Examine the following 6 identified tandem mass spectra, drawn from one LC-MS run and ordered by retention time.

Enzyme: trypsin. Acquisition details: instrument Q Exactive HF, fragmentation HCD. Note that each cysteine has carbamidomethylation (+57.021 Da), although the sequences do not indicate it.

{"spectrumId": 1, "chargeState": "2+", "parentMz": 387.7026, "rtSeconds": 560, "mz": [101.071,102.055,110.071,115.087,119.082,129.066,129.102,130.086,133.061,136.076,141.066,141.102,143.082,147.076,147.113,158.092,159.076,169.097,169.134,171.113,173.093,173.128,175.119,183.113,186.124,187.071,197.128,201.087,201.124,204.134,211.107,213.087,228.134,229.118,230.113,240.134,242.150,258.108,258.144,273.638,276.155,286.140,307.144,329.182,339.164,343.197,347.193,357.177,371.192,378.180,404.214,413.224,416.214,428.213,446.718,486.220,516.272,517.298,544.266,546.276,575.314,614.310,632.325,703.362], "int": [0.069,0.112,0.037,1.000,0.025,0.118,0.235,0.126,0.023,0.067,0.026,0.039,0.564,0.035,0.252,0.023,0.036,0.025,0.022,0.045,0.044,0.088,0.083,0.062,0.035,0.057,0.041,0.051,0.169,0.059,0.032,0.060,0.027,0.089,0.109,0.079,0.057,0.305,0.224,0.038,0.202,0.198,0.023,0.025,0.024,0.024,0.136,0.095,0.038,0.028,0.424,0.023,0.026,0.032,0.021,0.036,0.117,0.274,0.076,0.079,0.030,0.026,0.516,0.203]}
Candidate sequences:
#1 AADLGAEK	0.99
Precursor mass error: -1.7 ppm; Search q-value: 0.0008; Precursor neutral mass: 773.391 Da
Annotation:
internal-GA-CO 101.071
imm. E 102.055
a2 115.087
internal-GA 129.066
y1-H2O 129.102
y1-NH3 130.086
b2 143.082
y1 147.113
internal-AD-CO 159.076
internal-LG 171.113
internal-AE-CO 173.093
internal-AD 187.071
internal-AE 201.087
internal-DL-CO 201.124
internal-DL 229.118
a3 230.113
internal-LGA 242.150
b3 258.108
y2-H2O 258.144
y2 276.155
internal-DLG 286.140
y3-H2O 329.182
a4 343.197
y3 347.193
internal-ADLG 357.177
b4 371.192
y4 404.214
b5 428.213
y5 517.298
y6-H2O 614.310
y6 632.325
y7 703.362

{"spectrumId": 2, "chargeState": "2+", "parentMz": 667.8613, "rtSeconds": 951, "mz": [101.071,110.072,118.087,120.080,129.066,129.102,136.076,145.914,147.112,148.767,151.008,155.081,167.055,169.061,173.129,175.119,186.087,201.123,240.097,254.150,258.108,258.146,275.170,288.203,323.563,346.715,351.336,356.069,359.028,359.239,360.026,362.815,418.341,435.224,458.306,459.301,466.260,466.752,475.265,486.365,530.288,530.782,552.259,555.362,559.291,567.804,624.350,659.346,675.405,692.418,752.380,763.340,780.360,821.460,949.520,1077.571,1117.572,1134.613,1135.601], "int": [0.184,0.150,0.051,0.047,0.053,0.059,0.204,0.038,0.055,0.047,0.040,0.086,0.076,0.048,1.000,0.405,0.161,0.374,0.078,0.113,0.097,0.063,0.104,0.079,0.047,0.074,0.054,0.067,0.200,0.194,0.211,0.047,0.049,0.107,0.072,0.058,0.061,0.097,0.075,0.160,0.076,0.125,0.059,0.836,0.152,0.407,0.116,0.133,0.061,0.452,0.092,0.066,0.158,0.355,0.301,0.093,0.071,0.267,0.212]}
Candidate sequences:
#1 SIGQQEHPVAIR	0.99
Precursor mass error: -1.6 ppm; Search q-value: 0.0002; Precursor neutral mass: 1333.708 Da
Annotation:
imm. Q 101.071
imm. H 110.072
a2 173.129
y1 175.119
internal-GQ 186.087
b2 201.123
internal-QE-H2O 240.097
internal-QE 258.108
b3 258.146
y2 288.203
y6^2+ 346.715
y3 359.239
y4 458.306
y8-H2O^2+ 466.260
y8-NH3^2+ 466.752
y8^2+ 475.265
y9-H2O^2+ 530.288
y9-NH3^2+ 530.782
y5 555.362
y10-NH3^2+ 559.291
y10^2+ 567.804
y11^2+ 624.350
parent-NH3^2+ 659.346
y6-NH3 675.405
y6 692.418
b7-NH3 763.340
b7 780.360
y7 821.460
y8 949.520
y9 1077.571
y10-NH3 1117.572
y10 1134.613

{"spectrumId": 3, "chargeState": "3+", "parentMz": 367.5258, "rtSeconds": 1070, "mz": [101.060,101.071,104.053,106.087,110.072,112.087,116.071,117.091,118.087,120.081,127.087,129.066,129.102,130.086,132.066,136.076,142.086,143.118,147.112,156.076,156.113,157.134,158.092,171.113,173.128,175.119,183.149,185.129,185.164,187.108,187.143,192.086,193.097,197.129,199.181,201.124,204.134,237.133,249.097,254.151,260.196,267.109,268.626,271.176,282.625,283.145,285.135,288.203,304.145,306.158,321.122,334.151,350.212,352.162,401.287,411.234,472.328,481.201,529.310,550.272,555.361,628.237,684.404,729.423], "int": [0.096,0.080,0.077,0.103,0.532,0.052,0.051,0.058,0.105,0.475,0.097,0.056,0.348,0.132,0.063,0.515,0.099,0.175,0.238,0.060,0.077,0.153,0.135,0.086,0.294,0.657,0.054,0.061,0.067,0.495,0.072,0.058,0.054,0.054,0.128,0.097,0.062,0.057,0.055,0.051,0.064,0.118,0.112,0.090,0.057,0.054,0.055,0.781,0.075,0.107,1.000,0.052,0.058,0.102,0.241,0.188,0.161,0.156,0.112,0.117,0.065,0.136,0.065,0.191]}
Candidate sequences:
#1 DVHEM[+15.9949]ALIR picked at isotope +1	0.99
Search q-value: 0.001; Precursor neutral mass: 1099.556 Da (M+1 peak)
Annotation:
imm. M 104.053
imm. H 110.072
imm. R-NH3 112.087
y1-NH3 158.092
y1 175.119
a2 187.108
y2-NH3 271.176
y2 288.203
b3-H2O 334.151
b3 352.162
y3 401.287
y4 472.328
b4 481.201
y5-CH4SO 555.361
b5 628.237
y6-CH4SO 684.404

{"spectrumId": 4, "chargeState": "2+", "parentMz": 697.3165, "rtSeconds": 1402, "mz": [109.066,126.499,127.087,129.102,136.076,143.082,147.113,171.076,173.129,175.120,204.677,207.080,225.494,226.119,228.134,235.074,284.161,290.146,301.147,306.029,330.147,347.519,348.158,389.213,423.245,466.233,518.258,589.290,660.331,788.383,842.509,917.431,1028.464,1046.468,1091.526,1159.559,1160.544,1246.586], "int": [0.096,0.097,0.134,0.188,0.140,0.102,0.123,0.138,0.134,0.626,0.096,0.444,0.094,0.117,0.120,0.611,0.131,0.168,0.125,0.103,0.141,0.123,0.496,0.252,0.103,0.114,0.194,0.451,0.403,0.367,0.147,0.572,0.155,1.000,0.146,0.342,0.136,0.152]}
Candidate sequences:
#1 M[+15.9949]SIEEQAAEVDR	0.99
Precursor mass error: -0.5 ppm; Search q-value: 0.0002; Precursor neutral mass: 1392.618 Da
Annotation:
internal-AA 143.082
b2-CH4SO 171.076
y1 175.120
a2 207.080
b2 235.074
b3-CH4SO 284.161
y2 290.146
b3-H2O 330.147
b3 348.158
y3 389.213
y4 518.258
y5 589.290
y6 660.331
y7 788.383
y8 917.431
y9-H2O 1028.464
y9 1046.468
y10 1159.559
y11 1246.586

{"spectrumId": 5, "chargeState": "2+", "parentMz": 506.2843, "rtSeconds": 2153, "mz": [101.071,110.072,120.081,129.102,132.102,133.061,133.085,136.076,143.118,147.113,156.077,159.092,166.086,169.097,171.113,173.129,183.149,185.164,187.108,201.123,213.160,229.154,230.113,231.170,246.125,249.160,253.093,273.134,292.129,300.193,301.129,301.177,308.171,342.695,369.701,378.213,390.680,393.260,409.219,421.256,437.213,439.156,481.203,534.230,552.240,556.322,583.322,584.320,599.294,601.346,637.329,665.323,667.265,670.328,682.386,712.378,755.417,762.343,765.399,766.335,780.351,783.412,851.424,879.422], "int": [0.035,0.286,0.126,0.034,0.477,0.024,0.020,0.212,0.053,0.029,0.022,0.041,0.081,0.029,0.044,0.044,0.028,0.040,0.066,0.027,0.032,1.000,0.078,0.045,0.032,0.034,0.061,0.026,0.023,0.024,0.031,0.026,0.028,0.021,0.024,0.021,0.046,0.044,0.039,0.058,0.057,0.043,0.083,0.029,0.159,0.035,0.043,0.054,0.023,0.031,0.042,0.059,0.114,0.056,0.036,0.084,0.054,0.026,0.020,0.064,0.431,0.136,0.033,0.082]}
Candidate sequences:
#1 LGLHYQAPL	0.99
Precursor mass error: -0.9 ppm; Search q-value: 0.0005; Precursor neutral mass: 1010.554 Da
Annotation:
imm. Q 101.071
imm. H 110.072
y1 132.102
imm. Y 136.076
a2 143.118
internal-AP 169.097
b2 171.113
y2 229.154
internal-HY-CO 273.134
internal-YQ 292.129
y3 300.193
internal-HY 301.129
internal-GLH 308.171
a4 393.260
b4 421.256
a5 556.322
b5 584.320
b6 712.378
a7 755.417
b7-H2O 765.399
b7 783.412

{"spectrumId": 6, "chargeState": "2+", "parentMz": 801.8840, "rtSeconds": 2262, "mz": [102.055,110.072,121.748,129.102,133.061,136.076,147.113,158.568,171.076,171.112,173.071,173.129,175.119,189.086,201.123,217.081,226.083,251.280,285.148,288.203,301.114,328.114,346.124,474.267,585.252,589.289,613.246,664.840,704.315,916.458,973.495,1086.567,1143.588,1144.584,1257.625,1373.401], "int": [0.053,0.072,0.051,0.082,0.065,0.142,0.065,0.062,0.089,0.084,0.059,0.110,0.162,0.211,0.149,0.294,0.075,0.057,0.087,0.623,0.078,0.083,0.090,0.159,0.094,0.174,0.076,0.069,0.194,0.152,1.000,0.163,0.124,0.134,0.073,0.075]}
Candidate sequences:
#1 SEENGLGIVDDADLR	0.99
Precursor mass error: +0.1 ppm; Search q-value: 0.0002; Precursor neutral mass: 1601.753 Da
Annotation:
imm. E 102.055
internal-GL 171.112
y1 175.119
a2 189.086
b2 217.081
y2 288.203
internal-ENG 301.114
b3-H2O 328.114
b3 346.124
y4 474.267
y5 589.289
b6-NH3 613.246
y6 704.315
y8 916.458
y9 973.495
y10 1086.567
y11 1143.588
y11 M+1 1144.584
y12 1257.625